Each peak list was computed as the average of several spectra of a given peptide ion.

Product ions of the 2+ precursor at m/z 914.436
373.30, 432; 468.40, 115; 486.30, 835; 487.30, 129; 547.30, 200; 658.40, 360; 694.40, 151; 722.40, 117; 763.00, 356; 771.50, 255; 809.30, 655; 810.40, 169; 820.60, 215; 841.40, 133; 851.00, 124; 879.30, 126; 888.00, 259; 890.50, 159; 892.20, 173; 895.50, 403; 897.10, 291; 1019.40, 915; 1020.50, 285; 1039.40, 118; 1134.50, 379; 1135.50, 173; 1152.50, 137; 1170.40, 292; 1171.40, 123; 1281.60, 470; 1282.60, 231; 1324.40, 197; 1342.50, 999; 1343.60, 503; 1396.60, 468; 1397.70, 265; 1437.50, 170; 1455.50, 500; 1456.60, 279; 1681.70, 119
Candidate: STDKDFDTFLGDLPEK
Probability: 99%
Elemental formula: C81H122N18O30
Monoisotopic mass: 1826.8574 Da
Cleavages seen: 11 of 15
Protein match: Cofilin (cof1, P78929)
Protein positions: 45-60
Taxon: Schizosaccharomyces pombe
Fragment assignments:
mz,ion
373.30,y3
486.30,y4
487.30,y4 iso1
547.30,b5
658.40,y6
694.40,b6
763.00,y13^2
771.50,y7
809.30,b7
810.40,b7 iso1
820.60,y14^2
841.40,b15^2
892.20,b8-18
1019.40,y9
1020.50,y9 iso1
1039.40,b9-18
1134.50,y10
1135.50,y10 iso1
1152.50,b10-18
1170.40,b10
1171.40,b10 iso1
1281.60,y11
1282.60,y11 iso1
1324.40,b12-18
1342.50,b12
1343.60,b12 iso1
1396.60,y12
1397.70,y12 iso1
1437.50,b13-18
1455.50,b13
1456.60,b13 iso1
1681.70,b15

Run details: Species: Schizosaccharomyces pombe. MS2 fragmentation method: CID. Expect fragment mass errors of up to 0.5 m/z.